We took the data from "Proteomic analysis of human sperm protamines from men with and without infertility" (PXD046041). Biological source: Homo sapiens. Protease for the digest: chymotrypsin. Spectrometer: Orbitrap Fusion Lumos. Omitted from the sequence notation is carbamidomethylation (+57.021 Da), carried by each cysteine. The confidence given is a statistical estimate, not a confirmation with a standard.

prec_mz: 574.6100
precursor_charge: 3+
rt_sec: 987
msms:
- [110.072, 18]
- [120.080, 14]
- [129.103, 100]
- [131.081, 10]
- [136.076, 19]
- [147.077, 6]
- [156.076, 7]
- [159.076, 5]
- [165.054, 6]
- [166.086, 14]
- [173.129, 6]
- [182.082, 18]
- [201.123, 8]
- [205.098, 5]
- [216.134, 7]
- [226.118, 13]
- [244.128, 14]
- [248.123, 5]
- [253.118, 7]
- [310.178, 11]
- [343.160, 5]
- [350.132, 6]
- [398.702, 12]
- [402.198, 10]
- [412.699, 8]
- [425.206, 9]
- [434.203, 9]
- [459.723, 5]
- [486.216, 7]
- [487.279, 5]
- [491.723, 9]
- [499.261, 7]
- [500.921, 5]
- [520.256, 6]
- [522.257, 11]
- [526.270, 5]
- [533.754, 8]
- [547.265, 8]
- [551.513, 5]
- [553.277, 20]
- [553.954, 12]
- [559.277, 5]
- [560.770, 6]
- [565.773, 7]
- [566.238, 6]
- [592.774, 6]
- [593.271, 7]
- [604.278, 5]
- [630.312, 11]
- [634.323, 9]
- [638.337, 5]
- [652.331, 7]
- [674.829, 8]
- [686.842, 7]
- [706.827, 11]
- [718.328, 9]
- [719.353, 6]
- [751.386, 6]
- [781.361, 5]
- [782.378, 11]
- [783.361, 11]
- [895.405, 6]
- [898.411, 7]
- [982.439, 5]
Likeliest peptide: SAKDIDGHM[+15.9949]VNLDKY
Conf.: confident, 99%
Modified residues: oxidation on M9; Theoretical neutral mass: 1720.8090 Da; Share of listed intensity explained: 35%; Bonds covered: 12 of 14; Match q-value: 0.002; Taxon: Homo sapiens; Order not shown by the fragments: S1-A2, G7-H8
Identified fragments: Imm-H (110.072), a2 (131.081), Imm-Y (136.076), y2-NH3++ (147.077), b2 (159.076), y1 (182.082), y2 (310.178), int. NLD (343.160), b4 (402.198), b8++ (412.699), y3 (425.206), b9++ (486.216), p-CH4SO+++ (553.277), b11++ (592.774), b11++ M+1 (593.271), y10++ (604.278), b6 (630.312), y5-H2O (634.323), y5 (652.331), b13++ (706.827), y12++ (718.328), y13++ (782.378)